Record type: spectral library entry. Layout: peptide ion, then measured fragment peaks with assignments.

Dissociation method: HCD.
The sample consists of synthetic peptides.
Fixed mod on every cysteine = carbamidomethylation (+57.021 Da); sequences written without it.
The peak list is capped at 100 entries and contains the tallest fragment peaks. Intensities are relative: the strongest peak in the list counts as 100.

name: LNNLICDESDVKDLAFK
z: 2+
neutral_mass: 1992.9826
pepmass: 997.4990
Mz: [106.355, 123.657, 147.112, 148.956, 228.135, 251.297, 288.528, 290.192, 294.181, 342.176, 365.216, 427.270, 455.262, 478.300, 551.315, 565.355, 568.348, 593.327, 615.880, 619.443, 629.079, 684.969, 685.562, 712.073, 721.425, 770.371, 820.485, 821.340, 821.504, 825.910, 826.912, 843.396, 849.448, 868.385, 883.933, 884.426, 913.438, 922.419, 923.476, 924.440, 933.447, 935.482, 941.470, 944.462, 944.944, 946.442, 952.990, 954.488, 960.975, 961.460, 965.491, 965.952, 968.976, 969.456, 971.433, 972.467, 975.001, 975.489, 975.992, 976.477, 979.458, 980.461, 983.445, 988.477, 988.979, 1022.563, 1023.540, 1151.585, 1152.618, 1154.534, 1174.493, 1266.611, 1267.636, 1352.160, 1402.679, 1426.657, 1427.641, 1430.612, 1437.239, 1475.593, 1504.341, 1516.693, 1517.691, 1539.736, 1620.630, 1629.732, 1700.846, 1701.808, 1720.989, 1811.641, 1874.365, 1920.286]
abundance: [1, 2, 5, 3, 7, 3, 3, 3, 8, 11, 5, 6, 20, 6, 6, 3, 13, 6, 3, 3, 3, 3, 4, 3, 6, 5, 8, 3, 3, 4, 15, 5, 3, 3, 14, 17, 3, 3, 3, 3, 4, 4, 6, 5, 3, 5, 4, 3, 3, 3, 5, 4, 5, 7, 3, 4, 3, 4, 15, 6, 7, 9, 3, 48, 100, 5, 4, 10, 5, 3, 5, 6, 4, 3, 3, 27, 23, 3, 3, 5, 3, 4, 5, 12, 3, 4, 4, 4, 3, 3, 3, 3]
annotation: [null, null, "y1", null, "b2", null, null, null, "y2", "b3", "y3", null, "b4", "y4", "b5-NH3", null, "b5", "y5", null, null, null, null, null, null, "y6", "y13²⁺", "y7", null, null, null, "y14²⁺", "b7", null, null, "y15²⁺", null, null, null, null, "b16²⁺", null, null, null, null, null, null, null, null, null, null, null, null, null, null, null, null, null, null, null, null, null, null, null, "prec-H2O²⁺", "prec-NH3²⁺", "y9", null, "y10", null, null, "b10", "y11", null, null, null, "y12", null, null, null, null, null, "b13", "b13 M+1", "y13", null, null, "b15", null, null, null, null, null]
Match confidence: confident, 99%

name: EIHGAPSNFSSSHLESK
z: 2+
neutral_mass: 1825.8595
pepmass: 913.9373
Mz: [110.071, 234.144, 266.123, 307.257, 362.180, 363.188, 380.192, 419.205, 437.214, 439.208, 476.269, 480.249, 483.501, 490.240, 508.251, 613.322, 621.441, 676.310, 679.280, 702.139, 713.255, 714.384, 724.348, 783.866, 788.370, 792.701, 792.875, 797.366, 797.871, 812.393, 831.880, 832.372, 840.890, 841.387, 849.415, 849.909, 874.428, 878.418, 882.409, 887.420, 895.923, 896.418, 904.931, 906.413, 953.441, 994.258, 1021.498, 1022.467, 1086.456, 1170.446, 1243.250, 1319.625, 1351.613, 1390.653, 1391.688, 1429.668, 1447.687, 1448.683, 1464.711, 1564.455, 1593.741, 1701.751, 1741.160, 1826.834]
abundance: [1, 2, 2, 1, 2, 4, 12, 2, 4, 1, 3, 1, 1, 4, 30, 1, 1, 2, 1, 1, 1, 1, 2, 2, 3, 1, 30, 7, 7, 3, 2, 2, 3, 4, 3, 9, 1, 1, 2, 2, 5, 9, 100, 3, 2, 1, 1, 1, 1, 1, 1, 26, 1, 3, 2, 1, 8, 8, 2, 1, 2, 1, 1, 1]
annotation: ["immonium H", "y2", "internal-HGA", null, "b3-H2O", "y3", "b3", "b4-H2O", "b4", null, "y4", null, null, "b5-H2O", "b5", "y5", null, "b13²⁺", null, null, null, null, "y14²⁺", "y15-H2O²⁺", "b8-H2O", null, "y15²⁺", "b15²⁺", "b15²⁺ M+1", null, "b16-H2O²⁺", "b16-NH3²⁺", "b16²⁺", "b16²⁺ M+1", "y16²⁺", null, "y8", null, null, null, null, null, "prec-H2O²⁺", null, "b9", null, "y9", "b10-H2O", null, null, null, "y12", "b13", "y13", null, "y14-H2O", "y14", "y14 M+1", "b14", null, "b15", null, null, null]
Match confidence: confident, 99%